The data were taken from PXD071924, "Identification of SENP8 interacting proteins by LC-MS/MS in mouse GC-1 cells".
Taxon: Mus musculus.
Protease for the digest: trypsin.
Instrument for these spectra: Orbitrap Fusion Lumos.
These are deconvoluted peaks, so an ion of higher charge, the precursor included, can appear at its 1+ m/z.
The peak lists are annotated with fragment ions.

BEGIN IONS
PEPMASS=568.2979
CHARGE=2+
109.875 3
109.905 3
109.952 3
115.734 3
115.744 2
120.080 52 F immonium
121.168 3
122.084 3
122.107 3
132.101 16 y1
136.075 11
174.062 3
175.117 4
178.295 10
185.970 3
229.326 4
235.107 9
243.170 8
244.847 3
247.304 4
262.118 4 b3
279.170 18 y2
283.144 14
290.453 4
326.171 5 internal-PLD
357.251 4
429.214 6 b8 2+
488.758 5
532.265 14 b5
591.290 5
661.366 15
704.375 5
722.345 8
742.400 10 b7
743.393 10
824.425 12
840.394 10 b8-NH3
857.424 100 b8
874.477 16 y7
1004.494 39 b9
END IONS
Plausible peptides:
1) GGFNRPLDFI, 0.99
Theoretical neutral mass: 1134.5822 Da
Precursor error: -0.8 ppm
Intensity explained: 64%
Bonds covered: 5 of 9
From protein: U4/U6.U5 small nuclear ribonucleoprotein 27 kDa protein (Snrnp27, Q8K194)
Protein's organism: Mus musculus
Neutral mass: 1134.581 Da
Termini: one end was not made by the enzyme
Residues the ladder does not order: G1-F3, N4-R5, P6-L7